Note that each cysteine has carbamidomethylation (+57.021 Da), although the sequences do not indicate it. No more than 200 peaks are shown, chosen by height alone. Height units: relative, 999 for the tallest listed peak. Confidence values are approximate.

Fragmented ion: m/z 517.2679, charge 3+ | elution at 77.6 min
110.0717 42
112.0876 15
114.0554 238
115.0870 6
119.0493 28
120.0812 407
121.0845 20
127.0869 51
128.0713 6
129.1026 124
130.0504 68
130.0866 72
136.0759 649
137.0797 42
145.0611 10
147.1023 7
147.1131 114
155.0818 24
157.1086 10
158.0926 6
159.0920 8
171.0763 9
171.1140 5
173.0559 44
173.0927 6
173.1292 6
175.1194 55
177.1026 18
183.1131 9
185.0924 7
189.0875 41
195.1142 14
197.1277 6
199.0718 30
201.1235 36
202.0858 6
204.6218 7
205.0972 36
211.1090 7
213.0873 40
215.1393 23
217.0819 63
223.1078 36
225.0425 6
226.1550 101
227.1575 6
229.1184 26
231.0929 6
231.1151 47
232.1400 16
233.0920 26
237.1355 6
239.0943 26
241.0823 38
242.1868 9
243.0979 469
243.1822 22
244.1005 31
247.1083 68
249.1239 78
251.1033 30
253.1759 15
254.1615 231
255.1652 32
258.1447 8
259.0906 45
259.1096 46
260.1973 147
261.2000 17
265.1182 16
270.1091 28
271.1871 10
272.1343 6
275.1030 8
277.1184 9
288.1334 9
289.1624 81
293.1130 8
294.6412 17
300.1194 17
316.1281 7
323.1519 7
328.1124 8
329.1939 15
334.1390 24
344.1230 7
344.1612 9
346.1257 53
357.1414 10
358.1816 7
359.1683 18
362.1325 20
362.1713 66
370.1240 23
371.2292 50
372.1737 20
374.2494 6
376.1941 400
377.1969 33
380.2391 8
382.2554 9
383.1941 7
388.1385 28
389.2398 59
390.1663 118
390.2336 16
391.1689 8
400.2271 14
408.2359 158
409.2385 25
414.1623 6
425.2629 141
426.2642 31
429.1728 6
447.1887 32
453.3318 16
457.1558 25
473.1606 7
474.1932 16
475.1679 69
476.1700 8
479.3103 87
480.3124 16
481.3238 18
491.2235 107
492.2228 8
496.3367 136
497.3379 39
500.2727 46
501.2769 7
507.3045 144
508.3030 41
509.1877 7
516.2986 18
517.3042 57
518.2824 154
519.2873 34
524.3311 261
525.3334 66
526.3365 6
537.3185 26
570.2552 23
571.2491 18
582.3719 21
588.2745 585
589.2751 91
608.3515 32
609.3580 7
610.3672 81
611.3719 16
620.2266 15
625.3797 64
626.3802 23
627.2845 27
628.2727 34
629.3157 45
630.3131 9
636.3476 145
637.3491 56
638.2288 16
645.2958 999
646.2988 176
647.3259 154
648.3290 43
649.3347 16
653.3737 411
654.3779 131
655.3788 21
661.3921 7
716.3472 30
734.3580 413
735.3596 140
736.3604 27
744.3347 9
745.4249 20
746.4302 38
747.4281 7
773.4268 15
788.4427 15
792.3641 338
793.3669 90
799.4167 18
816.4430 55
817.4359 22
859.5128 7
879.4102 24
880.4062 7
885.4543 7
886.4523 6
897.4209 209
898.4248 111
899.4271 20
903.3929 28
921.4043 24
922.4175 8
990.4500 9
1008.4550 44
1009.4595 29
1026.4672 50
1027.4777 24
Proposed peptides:
1) (+43.01)-RPKVEYSEEELK | 95%
PTMs: carbamylation on the N-terminus
Mass error: +2.2 ppm
Backbone bonds with an ion: 8 of 11
Protein: X-ray repair cross-complementing protein 6 (XRCC6, P12956)
Species: Homo sapiens
Identified fragments: immonium R-NH3 112.0876; y1-H2O 129.1026; y1-NH3 130.0866; immonium Y 136.0759; immonium Y iso1 137.0797; y1 147.1131; b3-NH3^2 204.6218; y2-H2O 242.1868; y2 260.1973; y2 iso1 261.2000; int(SEE-H2O) 328.1124; int(SEE) 346.1257; y6-NH3^2 359.1683; int(EEE-H2O) 370.1240; y3-H2O 371.2292; int(EEE) 388.1385; y3 389.2398; b3-NH3 408.2359; b3-NH3 iso1 409.2385; b3 425.2629; b3 iso1 426.2642; int(SEEE) 475.1679; int(SEEE) iso1 476.1700; a4 496.3367; a4 iso1 497.3379; y4-H2O 500.2727; y4-H2O iso1 501.2769; b4-NH3 507.3045; b4-NH3 iso1 508.3030; int(EYSE) 509.1877; b4 524.3311; b4 iso1 525.3334; b4 iso2 526.3365; a5 625.3797; a5 iso1 626.3802; y5-H2O 629.3157; y5-H2O iso1 630.3131; b5-NH3 636.3476; b5-NH3 iso1 637.3491; y5 647.3259; y5 iso1 648.3290; y5 iso2 649.3347; b5 653.3737; b5 iso1 654.3779; b5 iso2 655.3788; y6-H2O 716.3472; y6 734.3580; y6 iso1 735.3596; y6 iso2 736.3604; a6 788.4427; b6-NH3 799.4167; b6 816.4430; y7-H2O 879.4102; y7-H2O iso1 880.4062; b7-H2O 885.4543; b7-H2O iso1 886.4523; y7 897.4209; y7 iso1 898.4248; y7 iso2 899.4271; y8-H2O 1008.4550; y8-H2O iso1 1009.4595; y8 1026.4672; y8 iso1 1027.4777

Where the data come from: The biological material was derived from Homo sapiens. Sample conditions: strain: HEK293T; material: cells; method: Q Exactive, data-dependent MS/MS. Protein digestion was performed with trypsin. Fragmentation technique: HCD.